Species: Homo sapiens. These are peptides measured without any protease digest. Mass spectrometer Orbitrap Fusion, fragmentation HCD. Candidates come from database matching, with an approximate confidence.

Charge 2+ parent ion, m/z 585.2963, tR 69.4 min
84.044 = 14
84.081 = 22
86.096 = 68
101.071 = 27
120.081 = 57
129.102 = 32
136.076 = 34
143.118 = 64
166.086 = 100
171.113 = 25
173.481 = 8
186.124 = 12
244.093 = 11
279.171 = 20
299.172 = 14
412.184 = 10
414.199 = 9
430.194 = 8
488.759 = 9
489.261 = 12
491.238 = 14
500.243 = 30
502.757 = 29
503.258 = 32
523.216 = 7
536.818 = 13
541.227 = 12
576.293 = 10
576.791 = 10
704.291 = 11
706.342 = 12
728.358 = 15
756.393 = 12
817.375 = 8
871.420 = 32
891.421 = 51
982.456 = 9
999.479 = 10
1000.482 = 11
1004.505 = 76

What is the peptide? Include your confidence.
GLQDGKEYLF
Confidence: firm, 99%

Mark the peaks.
y1: 166.086
y2: 279.171
y6: 756.393
y7: 871.420
y8: 999.479
y8++: 500.243
b2: 171.113
b3: 299.172
b4: 414.199
b7: 728.358
b8: 891.421
b9: 1004.505
b9++: 502.757
y8-NH3: 982.456
y8-H2O++: 491.238
a2: 143.118
p-H2O++: 576.293
internal-GK: 186.124
internal-QD: 244.093
internal-DGKE: 430.194
imm. E-H2O: 84.044
imm. K-NH3: 84.081
imm. L/I: 86.096
imm. Q: 101.071
imm. F: 120.081
imm. Y: 136.076
b9++ iso1: 503.258
p-H2O++ iso1: 576.791
y8 iso1: 1000.482

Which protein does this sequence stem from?
Spectrin beta chain, non-erythrocytic 2 (SPTBN2, O15020), residues 2299 to 2308.

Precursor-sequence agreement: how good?
The calculated m/z is 585.2955, so the error is +1.4 ppm.